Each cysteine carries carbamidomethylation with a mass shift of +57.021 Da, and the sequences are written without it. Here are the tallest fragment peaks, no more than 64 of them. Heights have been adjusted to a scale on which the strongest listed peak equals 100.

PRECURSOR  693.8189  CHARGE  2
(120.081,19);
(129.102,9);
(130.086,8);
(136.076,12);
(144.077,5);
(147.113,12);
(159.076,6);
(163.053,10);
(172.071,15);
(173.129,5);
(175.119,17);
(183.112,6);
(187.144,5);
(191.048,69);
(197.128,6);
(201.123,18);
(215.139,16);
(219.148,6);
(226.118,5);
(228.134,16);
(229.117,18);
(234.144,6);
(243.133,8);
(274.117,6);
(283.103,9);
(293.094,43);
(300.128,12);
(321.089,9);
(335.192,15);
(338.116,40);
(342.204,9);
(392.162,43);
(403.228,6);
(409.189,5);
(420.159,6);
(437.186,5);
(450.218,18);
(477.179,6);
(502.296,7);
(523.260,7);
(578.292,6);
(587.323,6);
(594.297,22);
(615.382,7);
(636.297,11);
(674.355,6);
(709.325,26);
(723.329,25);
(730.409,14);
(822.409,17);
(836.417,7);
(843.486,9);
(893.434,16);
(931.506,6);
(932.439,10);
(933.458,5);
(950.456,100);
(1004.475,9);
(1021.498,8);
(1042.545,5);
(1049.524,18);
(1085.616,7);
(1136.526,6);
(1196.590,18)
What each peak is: 147.113 is y1, 234.144 is y2, 335.192 is y3, 450.218 is y4, 636.297 is y5, 723.329 is y6, 836.417 is y7, 893.434 is y8, 950.456 is y9, 1049.524 is y10, 1196.590 is y11, 191.048 is b1, 338.116 is b2, 437.186 is b3, 129.102 is y1-H2O, 130.086 is y1-NH3, 932.439 is y9-H2O, 274.117 is b2-CH4SO, 163.053 is a1, 409.189 is a3, 173.129 is internal-LS-CO, 183.112 is internal-LS-H2O, 201.123 is internal-LS, 228.134 is internal-GGL, 120.081 is F immonium
Top candidate: (carb)-M(ox)FVGGLSWDTSK
Match confidence: 99%
Chemical formula: C61H91N15O20S | Matched intensity: 52% | Backbone bonds with an ion: 11 of 11 | Species: Homo sapiens | Stretches of unproven order: none

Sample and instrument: Derived from Homo sapiens. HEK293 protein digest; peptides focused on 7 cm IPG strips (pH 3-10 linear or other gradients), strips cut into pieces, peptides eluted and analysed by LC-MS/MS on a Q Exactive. Conditions of this sample: run type: fraction series; strain: HEK293; material: cells; dose: 250 µg peptide; fraction: 01. Digestion enzyme: trypsin. Ion dissociation was performed by HCD.